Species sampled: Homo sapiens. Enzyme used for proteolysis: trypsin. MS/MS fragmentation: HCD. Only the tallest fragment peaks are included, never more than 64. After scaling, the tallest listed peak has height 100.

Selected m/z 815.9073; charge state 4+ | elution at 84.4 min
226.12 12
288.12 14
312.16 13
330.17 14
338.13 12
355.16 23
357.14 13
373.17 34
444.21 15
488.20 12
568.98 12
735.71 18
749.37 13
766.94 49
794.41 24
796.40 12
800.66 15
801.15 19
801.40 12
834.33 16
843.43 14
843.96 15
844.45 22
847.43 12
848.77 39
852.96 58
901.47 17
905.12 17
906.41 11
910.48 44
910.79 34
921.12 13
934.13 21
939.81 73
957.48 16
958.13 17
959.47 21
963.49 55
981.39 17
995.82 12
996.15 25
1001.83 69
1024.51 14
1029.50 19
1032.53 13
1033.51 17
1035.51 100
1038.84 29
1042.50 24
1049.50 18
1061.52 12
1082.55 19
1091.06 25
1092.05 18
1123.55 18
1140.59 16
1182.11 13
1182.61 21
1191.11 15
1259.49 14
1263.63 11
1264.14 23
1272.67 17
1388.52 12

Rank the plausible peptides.
[+43.0058]-LTDASWYTVVFDDGDERTLRRTSLC[+57.0215]LK (99%)

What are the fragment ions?
y26³⁺	1035.51
y23³⁺	939.81
y25³⁺	1001.83
y14²⁺	852.96
y24³⁺	963.49
y12²⁺	766.94
y15²⁺	910.48
y21³⁺	848.77
b3	373.17
y22³⁺	910.79
b26³⁺	1038.84
y18²⁺	1091.06
y20³⁺	794.41
b3-H2O	355.16
y21-NH3²⁺	1264.14
y14-NH3²⁺	844.45
y16-NH3²⁺	959.47
y20-NH3²⁺	1182.61
y18-NH3²⁺	1082.55
y15-H2O²⁺	901.47
y19²⁺	1140.59
y14-H2O²⁺	843.96
y20²⁺	1191.11
b4	444.21
TDA internal	288.12
y20-H2O²⁺	1182.11
y17-H2O²⁺	1032.53
y14³⁺	568.98
y21-H2O²⁺	1263.63

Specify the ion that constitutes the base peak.
The identity of the m/z 1035.51 peak is y26³⁺: the last 26 residues (TDASWYTVVFDDGDERTLRRTSLCLK), charge 3+.

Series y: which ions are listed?
y12, y14, y15, y18, y19, y20, y21, y22, y23, y24, y25 and y26.

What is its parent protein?
AT-rich interactive domain-containing protein 4A (ARID4A, P29374), residues 83 to 109.

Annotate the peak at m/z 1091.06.
Ion: y18²⁺. m/z: 1091.06. Corresponds to the last 18 residues (VFDDGDERTLRRTSLCLK), charge 2+.